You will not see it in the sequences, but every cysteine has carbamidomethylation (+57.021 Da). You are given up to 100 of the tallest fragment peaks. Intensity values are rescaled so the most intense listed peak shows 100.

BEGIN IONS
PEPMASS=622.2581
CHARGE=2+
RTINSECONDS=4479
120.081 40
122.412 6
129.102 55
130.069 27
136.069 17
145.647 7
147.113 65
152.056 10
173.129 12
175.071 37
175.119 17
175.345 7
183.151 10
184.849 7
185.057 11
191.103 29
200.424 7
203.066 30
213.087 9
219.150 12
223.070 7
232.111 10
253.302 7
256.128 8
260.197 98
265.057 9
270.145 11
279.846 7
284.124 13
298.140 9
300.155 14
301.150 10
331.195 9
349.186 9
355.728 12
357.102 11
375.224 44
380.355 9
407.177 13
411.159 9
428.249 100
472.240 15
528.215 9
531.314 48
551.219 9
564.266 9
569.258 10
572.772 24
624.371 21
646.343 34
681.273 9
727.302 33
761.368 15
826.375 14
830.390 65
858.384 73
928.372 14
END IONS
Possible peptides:
1. DSLS(+79.97)DDGVDLK (confidence 99%)
Modifications: phosphorylation on S4
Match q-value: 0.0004
Protein match: Tyrosine-protein kinase Lyn (LYN, P07948)
Protein's organism: Homo sapiens
Assignments: 260.197 y2, 830.390 y8-H3PO4, 147.113 y1, 129.102 y1-H2O, 531.314 y5, 375.224 y3, 175.071 a2, 646.343 y6, 203.066 b2, 472.240 y9-H3PO4++, 761.368 y7, 928.372 y8, 185.057 b2-H2O, 298.140 b3-H2O

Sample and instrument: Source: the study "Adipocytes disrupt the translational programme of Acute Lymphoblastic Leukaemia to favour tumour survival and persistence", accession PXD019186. The sample under study is from Homo sapiens. The study asks how bone marrow adipocytes change the signalling of acute lymphoblastic leukaemia cells. Nalm-6 cells were co-cultured with 3T3-L1 adipocytes or pre-adipocytes for 24 or 72 h, then profiled by label-free phosphoproteomics. There were two biological replicates per condition, each injected twice. The digest was prepared with trypsin. Instrument: Q Exactive.